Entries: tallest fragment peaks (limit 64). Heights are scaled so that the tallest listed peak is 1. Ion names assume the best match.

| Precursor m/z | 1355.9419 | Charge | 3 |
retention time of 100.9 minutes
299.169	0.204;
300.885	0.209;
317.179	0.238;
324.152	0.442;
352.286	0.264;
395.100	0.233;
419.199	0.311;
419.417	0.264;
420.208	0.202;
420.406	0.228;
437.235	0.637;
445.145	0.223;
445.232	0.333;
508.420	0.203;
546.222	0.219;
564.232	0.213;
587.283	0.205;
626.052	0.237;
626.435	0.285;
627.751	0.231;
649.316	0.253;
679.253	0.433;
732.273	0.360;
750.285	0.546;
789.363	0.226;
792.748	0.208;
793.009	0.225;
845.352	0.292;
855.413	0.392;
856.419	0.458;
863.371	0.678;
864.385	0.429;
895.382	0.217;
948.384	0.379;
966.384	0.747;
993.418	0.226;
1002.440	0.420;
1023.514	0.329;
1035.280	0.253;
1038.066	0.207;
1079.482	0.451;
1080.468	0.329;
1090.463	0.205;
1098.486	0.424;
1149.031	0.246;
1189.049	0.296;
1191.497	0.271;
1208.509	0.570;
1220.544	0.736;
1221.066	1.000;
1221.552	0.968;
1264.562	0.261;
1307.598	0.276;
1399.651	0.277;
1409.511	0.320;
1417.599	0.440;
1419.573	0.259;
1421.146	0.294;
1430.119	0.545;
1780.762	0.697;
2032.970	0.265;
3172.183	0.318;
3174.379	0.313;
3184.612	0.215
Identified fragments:
966.38 b9
1220.54 y23++
863.37 b8
437.24 int. PPEL
1208.51 b11
750.29 b7
1079.48 b10
324.15 int. PPE
1417.60 y14
679.25 b6
1002.44 y19++
948.38 b9-H2O
732.27 b7-H2O
445.23 y4
1421.15 y27-NH3++
845.35 b8-H2O
1307.60 y25++
649.32 int. PPELPD
317.18 y3
587.28 int. PDVM[Oxidation]K
299.17 y3-H2O
Possible peptides: {"ADDTFEALCIEPFSSPPELPDVM[Oxidation]KPQDSGSSANEQAVQ": 0.90}
Molecular formula: C173H265N43O66S2
Monoisotopic mass: 4064.8143 Da
Matched intensity: 39%
Cleavages seen: 12 of 37
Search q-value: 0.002
Taxon: Homo sapiens
Precursor neutral mass: 4064.804 Da
Stretches of unproven order: A1-E6, P12-F13, P16-L19, P20-K24, P25-E34, A36-Q38

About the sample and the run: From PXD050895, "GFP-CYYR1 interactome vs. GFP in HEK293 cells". This sample is of Homo sapiens origin. The sample: strain: HEK293; material: cell lysate; extract: GFP-Trap affinity pull-down. The digest was prepared with trypsin. Fragment spectra were generated by HCD and measured on Q Exactive HF-X.